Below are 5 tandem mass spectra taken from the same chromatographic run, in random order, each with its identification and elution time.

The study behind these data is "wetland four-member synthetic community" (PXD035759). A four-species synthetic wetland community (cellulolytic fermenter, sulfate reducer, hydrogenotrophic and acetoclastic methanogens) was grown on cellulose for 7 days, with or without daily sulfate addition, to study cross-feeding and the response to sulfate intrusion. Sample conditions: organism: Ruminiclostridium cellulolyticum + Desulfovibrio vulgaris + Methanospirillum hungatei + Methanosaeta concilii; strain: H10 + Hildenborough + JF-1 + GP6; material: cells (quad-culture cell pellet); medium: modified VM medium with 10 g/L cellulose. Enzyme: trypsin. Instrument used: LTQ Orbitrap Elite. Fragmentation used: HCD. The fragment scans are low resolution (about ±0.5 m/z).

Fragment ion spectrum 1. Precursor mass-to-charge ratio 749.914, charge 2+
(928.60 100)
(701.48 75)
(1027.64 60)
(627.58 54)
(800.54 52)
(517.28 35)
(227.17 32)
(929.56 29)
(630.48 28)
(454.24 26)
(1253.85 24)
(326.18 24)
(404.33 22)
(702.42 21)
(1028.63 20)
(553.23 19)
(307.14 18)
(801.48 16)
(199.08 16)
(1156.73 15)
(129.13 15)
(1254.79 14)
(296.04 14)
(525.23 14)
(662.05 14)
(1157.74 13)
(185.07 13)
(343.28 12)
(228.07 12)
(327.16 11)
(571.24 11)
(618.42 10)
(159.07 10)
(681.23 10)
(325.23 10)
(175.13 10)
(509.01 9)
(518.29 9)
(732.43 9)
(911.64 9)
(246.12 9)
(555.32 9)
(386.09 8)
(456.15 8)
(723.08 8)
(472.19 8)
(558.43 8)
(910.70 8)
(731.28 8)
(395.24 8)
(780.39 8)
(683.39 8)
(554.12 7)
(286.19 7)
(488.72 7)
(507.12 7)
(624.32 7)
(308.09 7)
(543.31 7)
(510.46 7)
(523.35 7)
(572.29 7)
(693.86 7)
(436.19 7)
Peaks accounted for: 159.07 b2; 175.13 y1; 246.12 b3; 286.19 y2-NH3; 325.23 b4-H2O; 326.18 b4-NH3; 343.28 b4; 404.33 y3; 454.24 b5-H2O; 472.19 b5; 517.28 y4; 518.29 y4 isotope; 543.31 a6; 553.23 b6-H2O; 554.12 b6-H2O isotope; 571.24 b6; 618.42 y11-H2O 2+; 627.58 y11 2+; 630.48 y5; 662.05 y12-H2O 2+; 683.39 y6-H2O; 701.48 y6; 702.42 y6 isotope; 780.39 b8-H2O; 800.54 y7; 801.48 y7 isotope; 910.70 y8-H2O; 911.64 y8-NH3; 928.60 y8; 929.56 y8 isotope; 1027.64 y9; 1028.63 y9 isotope; 1156.73 y10; 1157.74 y10 isotope; 1253.85 y11; 1254.79 y11 isotope
Proposed peptides: {"TGSPEVQVAILTQR": 0.99}
Eluted at 34.9 min

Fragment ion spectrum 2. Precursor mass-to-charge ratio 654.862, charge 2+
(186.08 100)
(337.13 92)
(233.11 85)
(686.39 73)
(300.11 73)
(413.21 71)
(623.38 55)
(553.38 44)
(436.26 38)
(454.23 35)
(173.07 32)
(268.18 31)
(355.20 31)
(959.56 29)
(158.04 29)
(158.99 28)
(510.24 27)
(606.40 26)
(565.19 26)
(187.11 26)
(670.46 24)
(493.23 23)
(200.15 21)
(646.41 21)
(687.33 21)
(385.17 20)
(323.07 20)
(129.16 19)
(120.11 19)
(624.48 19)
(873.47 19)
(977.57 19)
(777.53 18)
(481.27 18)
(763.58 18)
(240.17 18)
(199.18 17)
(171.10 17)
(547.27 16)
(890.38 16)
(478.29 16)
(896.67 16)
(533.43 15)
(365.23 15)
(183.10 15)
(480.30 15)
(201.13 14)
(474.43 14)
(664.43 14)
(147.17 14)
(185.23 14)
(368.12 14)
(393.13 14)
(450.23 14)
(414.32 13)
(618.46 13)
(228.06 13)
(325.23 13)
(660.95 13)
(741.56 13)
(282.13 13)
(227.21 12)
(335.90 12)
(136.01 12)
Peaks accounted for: 158.04 a2; 186.08 b2; 233.11 y2; 282.13 b3-H2O; 300.11 b3; 385.17 a4; 413.21 b4; 414.32 b4 isotope; 493.23 b5-NH3; 510.24 b5; 606.40 b6-NH3; 623.38 b6; 624.48 b6 isotope; 686.39 y7; 687.33 y7 isotope; 777.53 b8; 873.47 b9-NH3; 959.56 b10-H2O; 977.57 b10
Proposed peptides: {"NANLPLPGLSVVD": 0.99}
Eluted at 50.8 min

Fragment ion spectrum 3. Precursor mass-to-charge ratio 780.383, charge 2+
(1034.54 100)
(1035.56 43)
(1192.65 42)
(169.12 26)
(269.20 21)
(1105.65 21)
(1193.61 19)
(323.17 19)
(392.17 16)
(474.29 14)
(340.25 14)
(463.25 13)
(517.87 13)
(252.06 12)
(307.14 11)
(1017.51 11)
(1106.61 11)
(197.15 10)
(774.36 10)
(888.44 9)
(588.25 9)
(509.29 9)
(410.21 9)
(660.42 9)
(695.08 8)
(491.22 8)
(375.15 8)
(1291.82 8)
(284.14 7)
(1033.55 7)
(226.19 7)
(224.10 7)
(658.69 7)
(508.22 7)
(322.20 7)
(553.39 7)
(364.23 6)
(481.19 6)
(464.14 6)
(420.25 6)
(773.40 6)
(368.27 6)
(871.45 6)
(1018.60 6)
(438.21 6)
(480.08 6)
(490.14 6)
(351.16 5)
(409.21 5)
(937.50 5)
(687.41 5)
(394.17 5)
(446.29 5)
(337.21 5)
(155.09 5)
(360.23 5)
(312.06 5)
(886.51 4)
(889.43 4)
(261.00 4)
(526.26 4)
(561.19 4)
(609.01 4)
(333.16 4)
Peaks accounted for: 155.09 b2-NH3; 252.06 b3-NH3; 269.20 b3; 340.25 a4; 351.16 b4-NH3; 360.23 y3; 368.27 b4; 438.21 b5-NH3; 474.29 y4; 508.22 b6-H2O; 509.29 b6-NH3; 517.87 y8 2+; 526.26 b6; 553.39 y9 2+; 660.42 y5; 695.08 y12 2+; 774.36 y6; 937.50 y7; 1017.51 y8-NH3; 1018.60 y8-NH3 isotope; 1034.54 y8; 1035.56 y8 isotope; 1105.65 y9; 1106.61 y9 isotope; 1192.65 y10; 1193.61 y10 isotope; 1291.82 y11
Proposed peptides: {"NGPVSAPYNWNNVK": 0.99}
Eluted at 31.9 min

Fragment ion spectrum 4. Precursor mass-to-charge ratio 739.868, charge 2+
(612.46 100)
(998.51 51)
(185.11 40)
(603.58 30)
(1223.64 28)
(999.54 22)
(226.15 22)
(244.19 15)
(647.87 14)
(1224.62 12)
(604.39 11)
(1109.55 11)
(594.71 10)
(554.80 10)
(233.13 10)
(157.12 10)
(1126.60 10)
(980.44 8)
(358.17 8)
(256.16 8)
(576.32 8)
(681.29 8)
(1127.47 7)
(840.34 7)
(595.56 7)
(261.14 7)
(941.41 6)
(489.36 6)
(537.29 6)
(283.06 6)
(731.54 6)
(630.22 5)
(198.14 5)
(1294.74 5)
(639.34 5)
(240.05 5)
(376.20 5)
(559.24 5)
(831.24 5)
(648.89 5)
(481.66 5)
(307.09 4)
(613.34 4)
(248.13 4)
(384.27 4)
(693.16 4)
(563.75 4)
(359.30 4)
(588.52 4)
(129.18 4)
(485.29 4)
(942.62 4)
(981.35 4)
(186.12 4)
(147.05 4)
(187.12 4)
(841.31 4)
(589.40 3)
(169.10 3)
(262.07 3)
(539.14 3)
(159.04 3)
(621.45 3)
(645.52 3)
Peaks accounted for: 129.18 y1-H2O; 147.05 y1; 157.12 a2; 185.11 b2; 226.15 y2-H2O; 244.19 y2; 256.16 b3; 358.17 y3; 554.80 y9-H2O 2+; 559.24 y4-NH3; 563.75 y9 2+; 576.32 y4; 603.58 y10-H2O 2+; 612.46 y10 2+; 621.45 b7-H2O; 639.34 b7; 647.87 y11 2+; 840.34 y6; 841.31 y6 isotope; 941.41 y7; 980.44 y8-H2O; 998.51 y8; 999.54 y8 isotope; 1109.55 y9-NH3; 1126.60 y9; 1127.47 y9 isotope; 1223.64 y10; 1224.62 y10 isotope; 1294.74 y11
Proposed peptides: {"IAAPQGTTYW[Dioxidation]NPK": 0.90}
Eluted at 25.6 min

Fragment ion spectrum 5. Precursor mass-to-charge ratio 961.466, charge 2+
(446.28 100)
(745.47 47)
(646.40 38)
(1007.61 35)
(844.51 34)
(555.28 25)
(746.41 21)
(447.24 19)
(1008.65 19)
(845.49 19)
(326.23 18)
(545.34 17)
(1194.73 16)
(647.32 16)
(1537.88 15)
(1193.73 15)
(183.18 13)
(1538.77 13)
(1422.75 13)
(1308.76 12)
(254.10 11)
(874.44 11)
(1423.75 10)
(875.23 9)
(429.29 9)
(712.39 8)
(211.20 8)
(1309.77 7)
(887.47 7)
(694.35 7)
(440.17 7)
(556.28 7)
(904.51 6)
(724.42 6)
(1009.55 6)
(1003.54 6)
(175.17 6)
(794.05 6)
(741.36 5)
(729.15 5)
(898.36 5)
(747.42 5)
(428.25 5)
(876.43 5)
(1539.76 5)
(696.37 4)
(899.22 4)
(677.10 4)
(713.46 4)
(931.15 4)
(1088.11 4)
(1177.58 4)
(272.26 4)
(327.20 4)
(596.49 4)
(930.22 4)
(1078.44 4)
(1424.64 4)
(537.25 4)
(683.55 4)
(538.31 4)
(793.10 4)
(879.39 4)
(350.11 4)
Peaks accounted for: 254.10 b3-H2O; 272.26 b3; 428.25 y4-H2O; 429.29 y4-NH3; 446.28 y4; 447.24 y4 isotope; 545.34 y5; 646.40 y6; 647.32 y6 isotope; 712.39 b7-NH3; 713.46 b7-NH3 isotope; 745.47 y7; 746.41 y7 isotope; 844.51 y8; 845.49 y8 isotope; 874.44 y15 2+; 887.47 a8; 898.36 b8-NH3; 1007.61 y9; 1008.65 y9 isotope; 1078.44 b9; 1177.58 b10; 1193.73 y10; 1308.76 y11; 1309.77 y11 isotope; 1422.75 y12; 1423.75 y12 isotope; 1537.88 y13; 1538.77 y13 isotope
Proposed peptides: {"SSPIDNDWYVVTVPSSR": 0.99}
Eluted at 46.1 min